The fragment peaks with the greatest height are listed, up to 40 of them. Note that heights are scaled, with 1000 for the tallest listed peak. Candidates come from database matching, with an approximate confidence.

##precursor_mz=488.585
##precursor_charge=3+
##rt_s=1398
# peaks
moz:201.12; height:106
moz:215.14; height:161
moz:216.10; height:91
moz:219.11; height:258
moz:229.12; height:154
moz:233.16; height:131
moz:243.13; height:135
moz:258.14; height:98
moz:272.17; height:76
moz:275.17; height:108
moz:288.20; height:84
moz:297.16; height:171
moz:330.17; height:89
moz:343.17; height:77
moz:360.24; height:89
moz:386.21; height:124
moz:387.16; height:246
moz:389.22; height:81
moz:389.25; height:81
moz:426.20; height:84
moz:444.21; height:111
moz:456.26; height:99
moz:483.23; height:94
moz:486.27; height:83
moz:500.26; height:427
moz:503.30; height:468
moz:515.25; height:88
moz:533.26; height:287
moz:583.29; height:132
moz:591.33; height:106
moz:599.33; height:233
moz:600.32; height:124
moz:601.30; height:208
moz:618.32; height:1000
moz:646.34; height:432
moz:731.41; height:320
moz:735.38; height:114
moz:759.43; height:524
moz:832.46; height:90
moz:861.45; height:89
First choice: [+57.0215]-GTVETSTIDNTIR
Certainty: 65%
Could also be: none in contention
Observed mass: 1462.733 Da
Peak identities: 216.10 = b2, 288.20 = y2, 297.16 = b3-H2O, 330.17 = TVE internal, 389.25 = y3, 426.20 = b4-H2O, 444.21 = b4, 486.27 = y4-NH3, 503.30 = y4, 601.30 = y5-NH3, 618.32 = y5, 731.41 = y6, 832.46 = y7

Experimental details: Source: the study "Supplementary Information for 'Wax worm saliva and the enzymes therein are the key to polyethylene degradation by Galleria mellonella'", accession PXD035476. In terms of species, the sample is from Galleria mellonella. Conditions of this sample: material: saliva; time: larva; medium: beeswax. The digestion used trypsin. MS instrument: Q Exactive HF.